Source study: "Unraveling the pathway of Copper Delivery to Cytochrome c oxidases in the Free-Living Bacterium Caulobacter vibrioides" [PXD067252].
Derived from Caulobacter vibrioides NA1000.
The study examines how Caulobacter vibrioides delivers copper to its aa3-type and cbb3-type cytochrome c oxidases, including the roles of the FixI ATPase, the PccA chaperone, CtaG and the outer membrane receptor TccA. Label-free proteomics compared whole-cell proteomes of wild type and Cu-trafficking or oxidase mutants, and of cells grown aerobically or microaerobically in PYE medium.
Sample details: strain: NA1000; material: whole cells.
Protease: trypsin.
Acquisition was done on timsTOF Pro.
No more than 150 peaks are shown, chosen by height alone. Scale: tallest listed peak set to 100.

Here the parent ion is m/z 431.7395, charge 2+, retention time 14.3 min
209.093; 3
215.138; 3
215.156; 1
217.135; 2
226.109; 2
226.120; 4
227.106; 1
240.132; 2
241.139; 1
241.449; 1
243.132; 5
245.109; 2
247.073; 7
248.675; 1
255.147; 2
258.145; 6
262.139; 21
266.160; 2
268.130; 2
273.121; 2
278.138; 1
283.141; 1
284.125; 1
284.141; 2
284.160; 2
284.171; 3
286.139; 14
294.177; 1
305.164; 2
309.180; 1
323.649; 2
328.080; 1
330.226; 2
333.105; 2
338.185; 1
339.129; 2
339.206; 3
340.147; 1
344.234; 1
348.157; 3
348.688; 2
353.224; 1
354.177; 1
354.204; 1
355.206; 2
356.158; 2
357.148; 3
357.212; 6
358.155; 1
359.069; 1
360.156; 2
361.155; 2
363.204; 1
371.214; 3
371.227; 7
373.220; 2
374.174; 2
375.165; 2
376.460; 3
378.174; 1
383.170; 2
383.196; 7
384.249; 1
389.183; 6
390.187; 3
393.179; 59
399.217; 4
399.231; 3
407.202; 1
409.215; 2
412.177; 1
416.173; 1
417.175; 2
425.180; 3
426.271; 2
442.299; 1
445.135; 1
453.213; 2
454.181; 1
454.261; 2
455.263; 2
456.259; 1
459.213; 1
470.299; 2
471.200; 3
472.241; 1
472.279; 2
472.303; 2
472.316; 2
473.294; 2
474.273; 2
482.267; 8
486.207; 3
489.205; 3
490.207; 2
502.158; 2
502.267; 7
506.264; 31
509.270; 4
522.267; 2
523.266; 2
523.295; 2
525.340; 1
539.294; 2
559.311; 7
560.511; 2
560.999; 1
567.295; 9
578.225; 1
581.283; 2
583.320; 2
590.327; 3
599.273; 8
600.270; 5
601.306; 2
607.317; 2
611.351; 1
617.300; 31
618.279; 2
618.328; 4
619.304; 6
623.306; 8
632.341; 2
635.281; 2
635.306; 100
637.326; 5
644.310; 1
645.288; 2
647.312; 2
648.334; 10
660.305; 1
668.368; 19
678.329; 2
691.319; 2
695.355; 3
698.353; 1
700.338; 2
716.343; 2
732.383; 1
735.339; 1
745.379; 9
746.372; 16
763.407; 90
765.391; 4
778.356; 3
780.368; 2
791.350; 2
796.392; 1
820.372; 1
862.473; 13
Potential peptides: {"VKEIMDK": "99%"}
Molecular formula: C37H67N9O12S
Calculated monoisotopic mass: 861.4630 Da
Protein's organism: Caulobacter vibrioides
Observed mass: 861.464 Da
Order taken from the database: D6-K7
Explained peaks:
215.138 int. EI-CO
240.132 int. KE-H2O
243.132 int. EI
247.073 int. MD
258.145 int. KE
262.139 y2
357.212 b3
360.156 int. IMD
371.227 int. KEI
374.174 int. EIM
375.165 y3-H2O
393.179 y3
442.299 a4
470.299 b4
502.267 int. KEIM
506.264 y4
583.320 b5-H2O
617.300 y5-H2O
618.279 y5-NH3
635.306 y5
698.353 b6-H2O
746.372 y6-NH3
763.407 y6
862.473 p